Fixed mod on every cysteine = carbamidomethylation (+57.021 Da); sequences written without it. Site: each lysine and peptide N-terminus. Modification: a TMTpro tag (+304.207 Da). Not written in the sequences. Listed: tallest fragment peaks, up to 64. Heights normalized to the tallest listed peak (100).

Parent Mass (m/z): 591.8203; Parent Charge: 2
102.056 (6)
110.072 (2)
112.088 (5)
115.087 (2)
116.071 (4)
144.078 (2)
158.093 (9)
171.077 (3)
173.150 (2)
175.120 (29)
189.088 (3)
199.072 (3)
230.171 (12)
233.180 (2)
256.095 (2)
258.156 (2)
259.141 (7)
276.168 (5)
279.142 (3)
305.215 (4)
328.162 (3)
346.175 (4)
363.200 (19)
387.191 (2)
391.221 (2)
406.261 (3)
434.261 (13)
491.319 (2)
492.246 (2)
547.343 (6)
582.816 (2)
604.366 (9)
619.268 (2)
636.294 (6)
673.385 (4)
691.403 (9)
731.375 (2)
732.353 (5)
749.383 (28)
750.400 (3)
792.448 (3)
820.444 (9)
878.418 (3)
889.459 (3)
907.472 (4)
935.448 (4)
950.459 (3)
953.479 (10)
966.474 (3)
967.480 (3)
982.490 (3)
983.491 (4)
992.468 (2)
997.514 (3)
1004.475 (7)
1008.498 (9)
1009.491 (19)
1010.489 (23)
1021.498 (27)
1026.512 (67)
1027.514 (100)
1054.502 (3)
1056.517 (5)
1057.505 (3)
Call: ELGSESTR
Confidence: very high
Alternative assignments: none found
Mods: only the fixed ones | Theoretical neutral mass: 1181.6213 Da | Precursor error: +4.0 ppm | Bonds covered: 7 of 7 | Taxon: Mus musculus | Neutral mass: 1181.626 Da | Residues whose order the peaks leave open: none
Interpreted peaks: imm(E) 102.056, imm(R-17) 112.088, y_1-17 158.093, y_1 175.120, y_2-18 258.156, y_2-17 259.141, y_2 276.168, whole tag 305.215, y_3-17 346.175, y_3 363.200, internal LGSE 387.191, a_1 406.261, b_1 434.261, y_4 492.246, b_2 547.343, precursor-18^2 582.816, b_3 604.366, y_6-17 619.268, y_6 636.294, b_4-18 673.385, b_4 691.403, y_7-18 731.375, y_7-17 732.353, y_7 749.383, a_5 792.448, b_5 820.444, b_6-18 889.459, b_6 907.472

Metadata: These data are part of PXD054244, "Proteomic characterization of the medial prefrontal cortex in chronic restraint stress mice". The sample was taken from Mus musculus. Recorded for this sample: material: medial prefrontal cortex. Proteolytic enzyme: trypsin. Spectra from Orbitrap Fusion Lumos.